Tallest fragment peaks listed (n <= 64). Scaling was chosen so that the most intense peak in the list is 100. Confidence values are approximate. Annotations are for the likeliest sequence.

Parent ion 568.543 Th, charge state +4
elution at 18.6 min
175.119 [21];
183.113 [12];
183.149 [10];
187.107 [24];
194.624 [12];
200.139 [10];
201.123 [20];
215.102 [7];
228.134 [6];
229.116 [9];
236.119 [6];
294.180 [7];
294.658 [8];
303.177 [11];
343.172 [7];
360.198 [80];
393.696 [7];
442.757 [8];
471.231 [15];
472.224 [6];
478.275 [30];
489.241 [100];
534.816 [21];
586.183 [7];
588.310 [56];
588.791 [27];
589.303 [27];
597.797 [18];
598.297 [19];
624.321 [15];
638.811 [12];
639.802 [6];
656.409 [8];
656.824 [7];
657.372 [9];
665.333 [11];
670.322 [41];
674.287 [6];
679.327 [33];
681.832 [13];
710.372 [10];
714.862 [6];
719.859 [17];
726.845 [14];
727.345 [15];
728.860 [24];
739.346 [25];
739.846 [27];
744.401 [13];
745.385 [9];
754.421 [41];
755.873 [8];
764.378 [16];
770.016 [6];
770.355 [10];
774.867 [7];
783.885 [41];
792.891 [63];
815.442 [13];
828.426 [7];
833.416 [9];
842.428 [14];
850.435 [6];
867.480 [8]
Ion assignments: 175.119 = y1 | 303.177 = y3 | 360.198 = y4 | 489.241 = y5 | 588.310 = y6 | 294.658 = y6^2 | 744.401 = y8 | 815.442 = y9 | 624.321 = y18^3 | 597.797 = b11^2 | 679.327 = b12^2 | 728.860 = b13^2 | 764.378 = b14^2 | 792.891 = b15^2 | 842.428 = b16^2 | 343.172 = y4-17 | 471.231 = y5-18 | 236.119 = y5-18^2 | 588.791 = b11-18^2 | 670.322 = b12-18^2 | 719.859 = b13-18^2 | 755.873 = b14-17^2 | 783.885 = b15-18^2 | 833.416 = b16-18^2 | 183.113 = internal TV-18 | 201.123 = internal TV | 228.134 = internal VAG | 229.116 = internal VE | 598.297 = b11^2 isotope
Sequence: ETVAHDTVRGQYVAGVVEGGAR, secure, 99%
Molecular formula: C96H155N31O33
Backbone bonds with an ion: 11 of 21
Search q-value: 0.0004
From protein: Glucose-6-phosphate 1-dehydrogenase (zwf, A0A0H3C940)
Location: 277-298
Precursor neutral mass: 2270.143 Da
Stretches of unproven order: E1-A4, H5-Q11, G20-A21

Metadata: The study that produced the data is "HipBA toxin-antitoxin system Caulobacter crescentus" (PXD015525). Organism: Caulobacter vibrioides NA1000. Conditions of this sample: strain: NA1000; material: cells; genotype: wild type; time: exponential phase; medium: PYE; extract: SCX fraction, IMAC phosphopeptide enrichment. The digestion used trypsin. Instrument: Q Exactive; fragmentation: HCD.